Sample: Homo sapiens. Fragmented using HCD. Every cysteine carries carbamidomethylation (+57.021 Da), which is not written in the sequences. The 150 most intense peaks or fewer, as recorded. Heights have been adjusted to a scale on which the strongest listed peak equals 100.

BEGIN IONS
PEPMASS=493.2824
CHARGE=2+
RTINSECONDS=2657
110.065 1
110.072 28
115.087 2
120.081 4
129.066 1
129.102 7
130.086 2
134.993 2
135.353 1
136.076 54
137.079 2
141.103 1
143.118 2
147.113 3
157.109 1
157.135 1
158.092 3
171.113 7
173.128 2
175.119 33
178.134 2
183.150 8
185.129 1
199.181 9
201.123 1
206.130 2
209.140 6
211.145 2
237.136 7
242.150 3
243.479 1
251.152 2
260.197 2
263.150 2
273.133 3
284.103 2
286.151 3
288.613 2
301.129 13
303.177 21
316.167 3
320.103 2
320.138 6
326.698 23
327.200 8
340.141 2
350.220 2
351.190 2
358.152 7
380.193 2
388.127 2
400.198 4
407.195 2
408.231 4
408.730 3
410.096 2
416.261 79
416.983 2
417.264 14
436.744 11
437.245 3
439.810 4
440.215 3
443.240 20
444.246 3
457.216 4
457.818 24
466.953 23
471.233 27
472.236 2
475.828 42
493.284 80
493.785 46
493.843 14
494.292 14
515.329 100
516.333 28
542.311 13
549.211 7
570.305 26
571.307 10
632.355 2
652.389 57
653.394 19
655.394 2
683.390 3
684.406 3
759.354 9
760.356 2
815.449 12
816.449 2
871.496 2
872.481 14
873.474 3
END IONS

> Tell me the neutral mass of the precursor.
Subtract 1.00728 from the m/z and multiply the result by 2: 984.550 Da.

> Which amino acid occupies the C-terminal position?
R (arginine).

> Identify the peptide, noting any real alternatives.
LGYHVIQR
Certainty: 99%

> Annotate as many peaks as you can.
175.119: y1, 303.177: y2, 416.261: y3, 515.329: y4, 652.389: y5, 326.698: y5(2+), 815.449: y6, 408.231: y6(2+), 872.481: y7, 436.744: y7(2+), 171.113: b2, 471.233: b4, 570.305: b5, 683.390: b6, 157.109: y1-18, 158.092: y1-17, 286.151: y2-17, 316.167: b3-18, 143.118: a2, 443.240: a4, 542.311: a5, 655.394: a6, 493.284: p(2+), 209.140: int HV-28, 237.136: int HV, 242.150: int IQ, 273.133: int YH-28, 301.129: int YH, 350.220: int HVI, 358.152: int GYH, 400.198: int YHV, 457.216: int GYHV, 110.072: immonium H, 136.076: immonium Y, 137.079: immonium Y iso1, 327.200: y5(2+) iso1, 408.730: y6(2+) iso1, 417.264: y3 iso1, 437.245: y7(2+) iso1, 444.246: a4 iso1, 472.236: b4 iso1, 493.785: p(2+) iso1, 516.333: y4 iso1, 571.307: b5 iso1, 653.394: y5 iso1, 816.449: y6 iso1

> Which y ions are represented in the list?
y1, y2, y3, y4, y5, y6 and y7.